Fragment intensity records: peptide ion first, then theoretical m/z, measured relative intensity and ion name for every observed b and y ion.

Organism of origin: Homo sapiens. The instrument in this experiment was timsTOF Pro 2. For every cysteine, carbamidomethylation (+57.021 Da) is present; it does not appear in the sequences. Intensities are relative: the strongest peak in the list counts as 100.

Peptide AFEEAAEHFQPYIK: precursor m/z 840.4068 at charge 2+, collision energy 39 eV
```text
1. mz:260.197 | y:38 | ion:y2
2. mz:348.155 | y:51 | ion:b3
3. mz:477.198 | y:32 | ion:b4
4. mz:520.313 | y:100 | ion:y4
5. mz:548.235 | y:64 | ion:b5
6. mz:619.272 | y:36 | ion:b6
7. mz:648.372 | y:30 | ion:y5
8. mz:748.315 | y:39 | ion:b7
9. mz:795.440 | y:36 | ion:y6
10. mz:885.374 | y:43 | ion:b8
11. mz:932.499 | y:44 | ion:y7
12. mz:1032.442 | y:17 | ion:b9
13. mz:1061.542 | y:35 | ion:y8
14. mz:1132.579 | y:38 | ion:y9
15. mz:1160.501 | y:56 | ion:b10
16. mz:1203.616 | y:23 | ion:y10
17. mz:1332.658 | y:26 | ion:y11
18. mz:1461.701 | y:9 | ion:y12
19. mz:1533.701 | y:20 | ion:b13
```

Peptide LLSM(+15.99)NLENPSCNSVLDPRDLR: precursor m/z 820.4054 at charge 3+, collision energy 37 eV
```text
1. mz:288.203 | y:17 | ion:y2
2. mz:403.230 | y:32 | ion:y3
3. mz:716.354 | y:17 | ion:y12++
4. mz:764.880 | y:22 | ion:y13++
5. mz:817.412 | y:100 | ion:b7
6. mz:821.902 | y:85 | ion:y14++
7. mz:1028.508 | y:8 | ion:b9
8. mz:1117.020 | y:8 | ion:y19++
9. mz:1344.669 | y:4 | ion:y11
10. mz:1431.701 | y:8 | ion:y12
```

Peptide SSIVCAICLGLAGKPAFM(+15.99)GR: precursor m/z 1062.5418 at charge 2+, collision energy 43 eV
```text
1. mz:387.224 | y:5 | ion:b4
2. mz:618.292 | y:100 | ion:b6
3. mz:731.376 | y:11 | ion:b7
4. mz:879.451 | y:6 | ion:y8
5. mz:950.488 | y:6 | ion:y9
6. mz:1063.572 | y:12 | ion:y10
7. mz:1393.708 | y:7 | ion:y13
8. mz:1506.792 | y:4 | ion:y14
```

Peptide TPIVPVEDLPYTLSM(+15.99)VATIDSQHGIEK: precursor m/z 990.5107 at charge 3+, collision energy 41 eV
```text
1. mz:312.192 | y:60 | ion:b3
2. mz:411.260 | y:48 | ion:b4
3. mz:607.381 | y:38 | ion:b6
4. mz:736.424 | y:51 | ion:b7
5. mz:913.437 | y:19 | ion:y8
6. mz:964.535 | y:22 | ion:b9
7. mz:1003.499 | y:42 | ion:y18++
8. mz:1026.521 | y:39 | ion:y9
9. mz:1198.606 | y:43 | ion:y11
10. mz:1224.651 | y:42 | ion:b11
11. mz:1231.610 | y:19 | ion:y22++
12. mz:1280.136 | y:100 | ion:y23++
13. mz:1297.675 | y:10 | ion:y12
14. mz:1325.699 | y:36 | ion:b12
```

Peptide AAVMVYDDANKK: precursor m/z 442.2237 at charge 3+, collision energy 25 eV
```text
1. mz:242.150 | y:34 | ion:b3
2. mz:288.161 | y:61 | ion:y5++
3. mz:389.251 | y:27 | ion:y3
4. mz:427.206 | y:31 | ion:y7++
5. mz:460.288 | y:29 | ion:y4
6. mz:472.259 | y:20 | ion:b5
7. mz:476.740 | y:86 | ion:y8++
8. mz:542.261 | y:37 | ion:y9++
9. mz:575.315 | y:41 | ion:y5
10. mz:591.795 | y:100 | ion:y10++
11. mz:627.313 | y:68 | ion:y11++
12. mz:690.342 | y:59 | ion:y6
13. mz:750.349 | y:27 | ion:b7
14. mz:853.405 | y:81 | ion:y7
15. mz:952.473 | y:38 | ion:y8
16. mz:1083.514 | y:26 | ion:y9
```

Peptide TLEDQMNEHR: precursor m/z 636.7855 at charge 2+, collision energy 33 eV
```text
1. mz:215.139 | y:34 | ion:b2
2. mz:344.182 | y:58 | ion:b3
3. mz:441.220 | y:43 | ion:y3
4. mz:459.209 | y:22 | ion:b4
5. mz:555.263 | y:50 | ion:y4
6. mz:587.267 | y:35 | ion:b5
7. mz:686.304 | y:38 | ion:y5
8. mz:718.308 | y:35 | ion:b6
9. mz:814.362 | y:60 | ion:y6
10. mz:832.351 | y:20 | ion:b7
11. mz:929.389 | y:67 | ion:y7
12. mz:961.393 | y:19 | ion:b8
13. mz:1058.432 | y:100 | ion:y8
```

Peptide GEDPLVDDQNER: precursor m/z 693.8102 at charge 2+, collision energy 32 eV
```text
1. mz:302.098 | y:27 | ion:b3
2. mz:399.151 | y:21 | ion:b4
3. mz:418.204 | y:44 | ion:y3
4. mz:512.235 | y:39 | ion:b5
5. mz:546.263 | y:4 | ion:y4
6. mz:611.304 | y:68 | ion:b6
7. mz:661.290 | y:27 | ion:y5
8. mz:726.330 | y:11 | ion:b7
9. mz:776.317 | y:100 | ion:y6
10. mz:841.357 | y:19 | ion:b8
11. mz:875.385 | y:45 | ion:y7
12. mz:969.416 | y:12 | ion:b9
13. mz:988.469 | y:21 | ion:y8
14. mz:1085.522 | y:24 | ion:y9
15. mz:1200.549 | y:14 | ion:y10
```

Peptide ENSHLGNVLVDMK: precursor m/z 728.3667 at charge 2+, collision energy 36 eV
```text
1. mz:393.180 | y:100 | ion:y3
2. mz:492.249 | y:72 | ion:y4
3. mz:581.268 | y:95 | ion:b5
4. mz:605.333 | y:70 | ion:y5
5. mz:752.332 | y:58 | ion:b7
6. mz:818.444 | y:63 | ion:y7
7. mz:851.401 | y:100 | ion:b8
8. mz:875.466 | y:72 | ion:y8
9. mz:988.550 | y:58 | ion:y9
10. mz:1063.553 | y:58 | ion:b10
11. mz:1125.609 | y:73 | ion:y10
12. mz:1178.580 | y:52 | ion:b11
```

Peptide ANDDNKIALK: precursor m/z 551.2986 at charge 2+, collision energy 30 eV
```text
1. mz:260.197 | y:65 | ion:y2
2. mz:301.114 | y:30 | ion:b3
3. mz:331.234 | y:57 | ion:y3
4. mz:444.318 | y:36 | ion:y4
5. mz:530.184 | y:62 | ion:b5
6. mz:572.413 | y:59 | ion:y5
7. mz:658.279 | y:41 | ion:b6
8. mz:686.456 | y:89 | ion:y6
9. mz:771.363 | y:76 | ion:b7
10. mz:801.483 | y:100 | ion:y7
11. mz:842.400 | y:90 | ion:b8
12. mz:916.510 | y:94 | ion:y8
13. mz:955.484 | y:23 | ion:b9
14. mz:1030.553 | y:50 | ion:y9
```

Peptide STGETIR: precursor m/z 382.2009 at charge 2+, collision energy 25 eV
```text
1. mz:288.203 | y:27 | ion:y2
2. mz:389.251 | y:26 | ion:y3
3. mz:518.293 | y:11 | ion:y4
4. mz:575.315 | y:100 | ion:y5
5. mz:676.362 | y:34 | ion:y6
```

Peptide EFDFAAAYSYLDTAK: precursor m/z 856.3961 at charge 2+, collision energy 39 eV
```text
1. mz:277.118 | y:19 | ion:b2
2. mz:319.198 | y:29 | ion:y3
3. mz:392.145 | y:46 | ion:b3
4. mz:434.225 | y:42 | ion:y4
5. mz:539.214 | y:41 | ion:b4
6. mz:547.309 | y:13 | ion:y5
7. mz:610.251 | y:47 | ion:b5
8. mz:681.288 | y:47 | ion:b6
9. mz:710.372 | y:22 | ion:y6
10. mz:752.325 | y:60 | ion:b7
11. mz:797.404 | y:100 | ion:y7
12. mz:915.388 | y:33 | ion:b8
13. mz:960.467 | y:62 | ion:y8
14. mz:1002.420 | y:20 | ion:b9
15. mz:1031.504 | y:82 | ion:y9
16. mz:1102.542 | y:35 | ion:y10
17. mz:1173.579 | y:38 | ion:y11
18. mz:1278.568 | y:16 | ion:b11
19. mz:1320.647 | y:29 | ion:y12
20. mz:1435.674 | y:24 | ion:y13
```